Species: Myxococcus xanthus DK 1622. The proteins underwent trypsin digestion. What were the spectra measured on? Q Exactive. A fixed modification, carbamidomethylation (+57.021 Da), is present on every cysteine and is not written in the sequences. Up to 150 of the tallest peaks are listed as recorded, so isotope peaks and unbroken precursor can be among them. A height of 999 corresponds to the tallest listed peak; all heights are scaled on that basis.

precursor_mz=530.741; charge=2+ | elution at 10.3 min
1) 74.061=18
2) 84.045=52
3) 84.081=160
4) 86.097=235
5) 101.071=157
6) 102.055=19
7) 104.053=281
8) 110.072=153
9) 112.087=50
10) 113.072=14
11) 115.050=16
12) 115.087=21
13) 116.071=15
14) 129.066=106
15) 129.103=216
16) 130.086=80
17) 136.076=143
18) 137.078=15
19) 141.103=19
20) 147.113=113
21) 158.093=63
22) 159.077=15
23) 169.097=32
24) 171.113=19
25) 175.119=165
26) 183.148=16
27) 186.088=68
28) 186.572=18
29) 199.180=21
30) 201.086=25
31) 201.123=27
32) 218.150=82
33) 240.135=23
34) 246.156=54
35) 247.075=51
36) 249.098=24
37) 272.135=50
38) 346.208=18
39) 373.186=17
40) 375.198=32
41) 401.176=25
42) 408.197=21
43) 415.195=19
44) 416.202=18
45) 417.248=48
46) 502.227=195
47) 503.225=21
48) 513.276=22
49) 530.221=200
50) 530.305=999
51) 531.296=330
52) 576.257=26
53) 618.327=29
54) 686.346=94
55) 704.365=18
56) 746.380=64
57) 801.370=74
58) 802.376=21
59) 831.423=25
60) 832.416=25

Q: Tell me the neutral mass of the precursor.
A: That works out to 1059.467 Da: (m/z − 1.00728) × 2.

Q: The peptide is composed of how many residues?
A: It has 11 residues.

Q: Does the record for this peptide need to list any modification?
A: No.

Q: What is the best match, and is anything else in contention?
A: GAMDGPDAQAK (confident)

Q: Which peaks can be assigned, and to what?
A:
- imm. Q-NH3, 84.045
- imm. K-NH3, 84.081
- a2+, 101.071
- imm. M, 104.053
- b2+, 129.066
- y1-H2O+, 129.103
- y1-NH3+, 130.086
- y1+, 147.113
- y2-NH3+, 201.123
- y2+, 218.150
- y3+, 346.208
- y4+, 417.248
- y10++, 502.227
- y7+, 686.346
- y8+, 801.370
- y8+ isotope, 802.376

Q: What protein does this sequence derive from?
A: Major facilitator family transporter (MXAN_5760, Q1D0C6), residues 201 to 211.

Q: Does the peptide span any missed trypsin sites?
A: No site was missed.

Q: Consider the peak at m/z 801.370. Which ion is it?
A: m/z 801.370 is labelled y8+, which refers to the last 8 residues (DGPDAQAK), charge 1+.

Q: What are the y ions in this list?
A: y1, y2, y3, y4, y7, y8 and y10.